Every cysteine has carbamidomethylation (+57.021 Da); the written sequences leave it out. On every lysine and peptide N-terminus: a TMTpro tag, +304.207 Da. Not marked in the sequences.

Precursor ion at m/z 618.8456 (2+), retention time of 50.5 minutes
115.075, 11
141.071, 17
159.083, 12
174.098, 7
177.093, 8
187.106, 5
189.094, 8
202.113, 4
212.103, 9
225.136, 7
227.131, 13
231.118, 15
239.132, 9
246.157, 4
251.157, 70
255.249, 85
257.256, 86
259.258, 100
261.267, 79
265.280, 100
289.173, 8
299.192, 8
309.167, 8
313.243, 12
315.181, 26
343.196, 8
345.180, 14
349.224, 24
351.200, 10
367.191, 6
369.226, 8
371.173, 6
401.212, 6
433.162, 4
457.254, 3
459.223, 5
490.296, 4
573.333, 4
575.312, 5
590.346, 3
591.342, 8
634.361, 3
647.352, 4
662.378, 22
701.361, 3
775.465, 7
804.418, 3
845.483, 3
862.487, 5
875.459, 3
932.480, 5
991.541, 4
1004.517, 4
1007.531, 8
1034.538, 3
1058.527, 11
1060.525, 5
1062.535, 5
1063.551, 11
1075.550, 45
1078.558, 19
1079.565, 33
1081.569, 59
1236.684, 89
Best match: GAGTALSEAR
Match confidence: fairly confident, 90%
Elemental formula: C45[13C]7H90N14[15N]2O18 | Precursor mass error: -2.3 ppm | Cleavages seen: 8 of 9 | Protein's organism: Cricetulus griseus | Precursor neutral mass: 1235.677 Da | Residues the ladder does not order: A9-R10
Annotated peaks:
115.075, 11 (?)
141.071, 17 (?)
159.083, 12 (?)
174.098, 7 (?)
177.093, 8 (?)
187.106, 5 (?)
189.094, 8 (?)
202.113, 4 (?)
212.103, 9 (?)
225.136, 7 (?)
227.131, 13 (?)
231.118, 15 (?)
239.132, 9 (?)
246.157, 4 (y2)
251.157, 70 (?)
255.249, 85 (?)
257.256, 86 (?)
259.258, 100 (?)
261.267, 79 (?)
265.280, 100 (?)
289.173, 8 (?)
299.192, 8 (?)
309.167, 8 (?)
313.243, 12 (?)
315.181, 26 (?)
343.196, 8 (?)
345.180, 14 (?)
349.224, 24 (?)
351.200, 10 (?)
367.191, 6 (?)
369.226, 8 (?)
371.173, 6 (?)
401.212, 6 (?)
433.162, 4 (?)
457.254, 3 (?)
459.223, 5 (?)
490.296, 4 (b3)
573.333, 4 (b4-H2O)
575.312, 5 (y5)
590.346, 3 (?)
591.342, 8 (b4)
634.361, 3 (?)
647.352, 4 (?)
662.378, 22 (b5)
701.361, 3 (?)
775.465, 7 (b6)
804.418, 3 (y8)
845.483, 3 (?)
862.487, 5 (b7)
875.459, 3 (y9)
932.480, 5 (?)
991.541, 4 (b8)
1004.517, 4 (?)
1007.531, 8 (?)
1034.538, 3 (?)
1058.527, 11 (?)
1060.525, 5 (?)
1062.535, 5 (?)
1063.551, 11 (?)
1075.550, 45 (?)
1078.558, 19 (?)
1079.565, 33 (?)
1081.569, 59 (?)
1236.684, 89 (precursor)

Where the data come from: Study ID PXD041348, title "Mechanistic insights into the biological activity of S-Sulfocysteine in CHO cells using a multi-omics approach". Species: Cricetulus griseus. Enzyme: trypsin. Which instrument? timsTOF Pro.